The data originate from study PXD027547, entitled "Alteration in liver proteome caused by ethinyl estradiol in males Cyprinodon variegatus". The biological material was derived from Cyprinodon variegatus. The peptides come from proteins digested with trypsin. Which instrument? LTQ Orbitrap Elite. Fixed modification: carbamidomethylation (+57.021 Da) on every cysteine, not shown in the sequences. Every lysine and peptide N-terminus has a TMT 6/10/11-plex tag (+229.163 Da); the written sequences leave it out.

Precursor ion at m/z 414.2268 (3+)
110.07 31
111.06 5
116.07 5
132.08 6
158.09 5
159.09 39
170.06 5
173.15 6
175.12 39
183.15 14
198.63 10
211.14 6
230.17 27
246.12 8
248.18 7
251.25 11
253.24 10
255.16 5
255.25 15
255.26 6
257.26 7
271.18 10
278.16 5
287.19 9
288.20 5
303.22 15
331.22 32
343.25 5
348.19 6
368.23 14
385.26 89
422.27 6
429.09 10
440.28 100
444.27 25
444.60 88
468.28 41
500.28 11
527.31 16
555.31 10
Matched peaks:
175.12 y1 +R
288.20 y2 +L
385.26 y3 +P
500.28 y4 +D
331.22 b1 +T
468.28 b2 +H
555.31 b3 +S
278.16 b3++
158.09 y1-NH3
271.18 y2-NH3
368.23 y3-NH3
303.22 a1
440.28 a2
527.31 a3
183.15 int(PL-CO)
211.14 int(PL)
110.07 imm. H
159.09 imm. W
230.17 tag ion
Hits:
* THSWDPLR: secure, 99%
PTMs: only the fixed ones
Precursor error: +1.8 ppm
Intensity explained: 67%
Bond coverage: 7 of 7
Source protein: Heat shock protein beta-1 (A0A3Q2E645)
Residues: 13-20